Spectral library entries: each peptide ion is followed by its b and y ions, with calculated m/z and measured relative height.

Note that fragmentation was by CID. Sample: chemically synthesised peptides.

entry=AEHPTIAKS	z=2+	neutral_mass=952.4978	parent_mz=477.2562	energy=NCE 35
peak_mz,RA [%],assignment
201.087,6,b2
218.103,1,b4++
234.145,9,y2
260.160,1,y5++
305.182,4,y3
308.687,2,y6++
325.169,1,b6++
338.146,47,b3
360.687,2,b7++
377.216,100,y7++
418.266,5,y4
424.735,43,b8++
435.199,6,b4
519.314,3,y5
536.246,2,b5
616.366,77,y6
649.330,15,b6
720.367,70,b7
753.425,12,y7
848.462,4,b8
882.468,1,y8

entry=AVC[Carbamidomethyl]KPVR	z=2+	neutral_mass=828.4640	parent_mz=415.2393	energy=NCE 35
peak_mz,RA [%],assignment
171.113,5,b2
175.119,16,y1
230.123,2,b4++
250.171,2,y4++
274.187,4,y2
278.649,4,b5++
328.183,5,b6++
330.187,57,y5++
331.143,10,b3
371.240,100,y3
379.721,14,y6++
459.238,3,b4
499.335,23,y4
556.291,5,b5
655.360,8,b6
659.366,25,y5
758.434,1,y6

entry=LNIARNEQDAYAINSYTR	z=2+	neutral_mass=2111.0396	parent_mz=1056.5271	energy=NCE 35
peak_mz,RA [%],assignment
341.218,7,b3
412.255,4,b4
439.230,13,y3
526.262,19,y4
563.286,4,b10++
568.357,30,b5
587.280,5,y10++
640.305,38,y5
644.818,2,b11++
651.310,3,y11++
682.399,14,b6
753.389,30,y6
772.852,1,y13++
793.900,5,b14++
811.442,100,b7
824.426,51,y7
837.416,5,b15++
886.422,8,y15++
918.947,3,b16++
939.501,36,b8
942.964,10,y16++
969.471,4,b17++
987.489,46,y8
999.985,6,y17++
1058.526,18,y9
1125.565,17,b10
1173.553,35,y10
1288.628,48,b11
1301.612,64,y11
1359.665,48,b12
1430.655,28,y12
1472.749,47,b13
1544.698,43,y13
1586.792,23,b14
1673.824,8,b15
1700.799,1,y14
1836.887,3,b16
1937.935,15,b17

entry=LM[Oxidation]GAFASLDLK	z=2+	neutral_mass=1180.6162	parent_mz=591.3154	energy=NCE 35
peak_mz,RA [%],assignment
260.197,11,y2
261.127,15,b2
288.174,1,y5++
318.148,6,b3
323.692,1,y6++
375.224,5,y3
389.185,11,b4
397.226,1,y7++
461.256,1,y9++
488.308,5,y4
534.773,20,y10++
536.254,7,b5
575.340,18,y5
607.291,3,b6
646.377,26,y6
694.323,1,b7
793.445,41,y7
807.407,2,b8
864.483,6,y8
921.504,100,y9
922.434,59,b9
1035.518,2,b10
1068.539,3,y10

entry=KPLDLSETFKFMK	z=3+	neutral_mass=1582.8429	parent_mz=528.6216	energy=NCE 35
peak_mz,RA [%],assignment
147.113,1,y1
170.123,1,b3++
213.114,1,y3++
226.155,2,b2
227.637,1,b4++
277.162,6,y4++
278.153,1,y2
284.179,1,b5++
339.239,1,b3
350.696,2,y5++
392.216,2,b7++
401.220,15,y6++
425.222,7,y3
442.740,4,b8++
454.266,9,b4
465.741,3,y7++
509.257,7,y8++
553.317,5,y4
567.350,3,b5
580.322,3,b10++
623.313,7,y10++
653.856,4,b11++
654.382,5,b6
679.855,12,y11++
700.385,12,y5
719.376,20,b12++
728.381,100,y12++
783.425,7,b7
801.433,6,y6
884.472,2,b8
930.475,1,y7
1017.507,2,y8
1031.541,2,b9
1130.591,1,y9
1159.636,1,b10
1245.618,1,y10
1358.702,1,y11

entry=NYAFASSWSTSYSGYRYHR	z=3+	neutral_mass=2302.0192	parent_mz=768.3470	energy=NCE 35
peak_mz,RA [%],assignment
238.124,1,y3++
278.114,7,b2
312.178,1,y2
316.175,1,y4++
349.151,9,b3
426.217,2,y6++
475.241,1,y3
496.219,5,b4
551.265,2,y8++
567.256,6,b5
594.781,5,y9++
631.342,7,y4
645.305,6,y10++
654.288,3,b6
688.821,11,y11++
741.320,42,b7
781.860,17,y12++
794.406,2,y5
825.376,17,y13++
851.427,4,y6
868.892,35,y14++
904.411,56,y15++
914.900,6,b16++
927.400,5,b8
938.459,5,y7
977.945,100,y16++
996.432,2,b17++
1064.961,4,b18++
1094.995,4,y18++
1101.522,3,y8
1115.479,1,b10
1188.554,1,y9
1202.511,1,b11
1289.602,1,y10
1365.575,1,b12
1672.691,1,b15

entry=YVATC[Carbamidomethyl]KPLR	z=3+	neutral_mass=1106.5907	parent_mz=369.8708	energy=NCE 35
peak_mz,RA [%],assignment
175.119,1,y1
193.132,1,y3++
257.179,1,y4++
263.139,23,b2
288.203,1,y2
334.176,1,b3
337.194,1,y5++
362.178,1,b6++
385.256,4,y3
387.718,4,y6++
410.705,1,b7++
423.237,100,y7++
435.224,1,b4
467.247,1,b8++
472.771,17,y8++
513.351,1,y4
595.254,1,b5
673.381,1,y5
723.349,1,b6

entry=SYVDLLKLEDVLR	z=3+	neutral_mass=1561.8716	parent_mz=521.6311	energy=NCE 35
peak_mz,RA [%],assignment
175.119,1,y1
194.139,1,y3++
251.103,23,b2
288.203,1,y2
316.174,1,y5++
350.171,6,b3
372.716,2,y6++
387.271,3,y3
410.234,2,b7++
436.764,9,y7++
465.198,4,b4
466.776,2,b8++
493.306,15,y8++
502.298,7,y4
531.297,1,b9++
549.848,10,y9++
578.282,3,b5
588.811,1,b10++
607.361,35,y10++
631.341,3,y5
638.345,1,b11++
656.895,100,y11++
691.366,4,b6
694.887,1,b12++
738.427,2,y12++
744.425,3,y6
819.461,2,b7
872.520,1,y7
932.545,1,b8
985.604,1,y8
1061.588,1,b9
1176.615,1,b10
1275.683,1,b11

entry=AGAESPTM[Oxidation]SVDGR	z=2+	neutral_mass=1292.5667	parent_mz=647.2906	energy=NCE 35
peak_mz,RA [%],assignment
200.103,2,b3
232.140,11,y2
329.146,12,b4
347.167,12,y3
391.179,5,y7++
416.178,13,b5
439.705,13,y8++
446.236,4,y4
483.221,15,y9++
513.230,1,b6
533.268,17,y5
547.743,9,y10++
583.261,11,y11++
611.772,5,y12++
614.278,2,b7
680.303,5,y6
761.313,6,b8
781.351,6,y7
848.345,2,b9
878.404,100,y8
947.414,8,b10
965.436,67,y9
1062.441,14,b11
1094.478,4,y10
1119.462,1,b12
1165.515,1,y11
1222.537,1,y12